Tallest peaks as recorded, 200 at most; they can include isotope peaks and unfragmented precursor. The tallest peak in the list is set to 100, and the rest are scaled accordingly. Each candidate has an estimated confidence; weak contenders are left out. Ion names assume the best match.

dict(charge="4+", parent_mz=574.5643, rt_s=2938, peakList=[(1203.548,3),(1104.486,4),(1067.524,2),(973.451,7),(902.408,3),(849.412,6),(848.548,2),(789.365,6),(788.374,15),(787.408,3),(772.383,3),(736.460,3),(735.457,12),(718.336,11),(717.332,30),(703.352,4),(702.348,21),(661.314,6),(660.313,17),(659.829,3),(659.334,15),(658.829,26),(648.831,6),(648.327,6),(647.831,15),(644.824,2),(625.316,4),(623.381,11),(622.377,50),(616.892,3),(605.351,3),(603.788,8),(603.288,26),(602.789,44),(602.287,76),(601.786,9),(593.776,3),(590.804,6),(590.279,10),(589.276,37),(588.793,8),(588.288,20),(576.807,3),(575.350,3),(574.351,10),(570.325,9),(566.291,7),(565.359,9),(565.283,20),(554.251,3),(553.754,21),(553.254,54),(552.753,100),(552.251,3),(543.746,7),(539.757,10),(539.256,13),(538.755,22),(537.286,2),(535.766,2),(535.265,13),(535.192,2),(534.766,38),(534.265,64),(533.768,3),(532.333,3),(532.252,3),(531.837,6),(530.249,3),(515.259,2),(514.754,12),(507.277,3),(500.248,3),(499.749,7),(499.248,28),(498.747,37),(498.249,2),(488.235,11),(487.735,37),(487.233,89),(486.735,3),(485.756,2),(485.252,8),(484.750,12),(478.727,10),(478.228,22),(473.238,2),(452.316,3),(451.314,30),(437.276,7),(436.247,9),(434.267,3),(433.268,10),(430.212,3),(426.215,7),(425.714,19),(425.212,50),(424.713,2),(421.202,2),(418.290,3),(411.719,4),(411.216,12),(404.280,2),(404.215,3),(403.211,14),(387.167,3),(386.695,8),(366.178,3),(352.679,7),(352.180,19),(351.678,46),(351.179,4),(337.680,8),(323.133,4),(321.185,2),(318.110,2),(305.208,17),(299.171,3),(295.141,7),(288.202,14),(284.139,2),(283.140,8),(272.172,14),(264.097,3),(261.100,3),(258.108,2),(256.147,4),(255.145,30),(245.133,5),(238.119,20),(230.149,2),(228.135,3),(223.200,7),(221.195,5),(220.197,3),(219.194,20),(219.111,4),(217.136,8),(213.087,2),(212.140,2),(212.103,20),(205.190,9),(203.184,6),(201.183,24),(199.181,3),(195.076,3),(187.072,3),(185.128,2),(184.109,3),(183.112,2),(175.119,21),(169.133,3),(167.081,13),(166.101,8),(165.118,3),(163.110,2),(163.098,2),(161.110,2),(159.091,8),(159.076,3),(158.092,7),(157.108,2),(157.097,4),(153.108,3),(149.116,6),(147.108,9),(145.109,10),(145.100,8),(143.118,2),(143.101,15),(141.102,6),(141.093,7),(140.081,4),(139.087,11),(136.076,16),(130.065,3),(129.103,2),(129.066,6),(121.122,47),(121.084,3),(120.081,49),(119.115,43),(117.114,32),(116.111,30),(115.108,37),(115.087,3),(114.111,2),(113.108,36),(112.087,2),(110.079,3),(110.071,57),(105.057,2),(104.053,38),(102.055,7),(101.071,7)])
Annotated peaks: imm(Q) 101.07; imm(M) 104.05; imm(M) 13C 105.06; imm(H) 110.07; tag reporter 113.11; tag reporter 114.11; tag reporter 115.11; tag reporter 116.11; tag reporter 117.11; tag reporter 119.12; tag reporter 121.12; whole tag 305.21; b(4) 2+ 386.70; b(5)-H2O 2+ 421.20; b(5) 2+ 430.21; b(1) 433.27; b(1) 13C 434.27; y(1) 451.31; y(1) 13C 452.32; b(6)-H2O 2+ 478.23; b(6)-H2O 2+ 13C 478.73; b(6) 2+ 487.23; b(6) 2+ 13C 487.74; b(6) 2+ 13C2 488.24; b(7)-H2O 2+ 543.75; b(7) 2+ 552.75; b(7) 2+ 13C 553.25; b(7) 2+ 13C2 553.75; b(7) 2+ 13C3 554.25; y(2) 565.36; b(2) 570.33; b(8)-NH3 2+ 593.78; b(8) 2+ 602.29; b(8) 2+ 13C 602.79; b(8) 2+ 13C2 603.29; b(8) 2+ 13C3 603.79; y(3)-NH3 605.35; y(3) 622.38; y(3) 13C 623.38; b(9) 2+ 658.83; b(9) 2+ 13C 659.33; b(9) 2+ 13C2 659.83; y(4) 735.46; y(4) 13C 736.46; b(4) 772.38; y(5) 848.55; b(6) 973.45; b(7) 1104.49; b(8) 1203.55
ID: [iTRAQ8plex]-QHSN[Deamidated]SNMVIMLIGNK[iTRAQ8plex]
Confidence: strong, 95%
Mods: an iTRAQ 8-plex tag on the N-terminus, deamidation on N4 and an iTRAQ 8-plex tag on K15 | Explained intensity: 45% | Backbone bonds with an ion: 13 of 14 | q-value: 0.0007 | Observed mass: 2294.228 Da

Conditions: Protease used: trypsin. For these measurements the instrument was Q Exactive.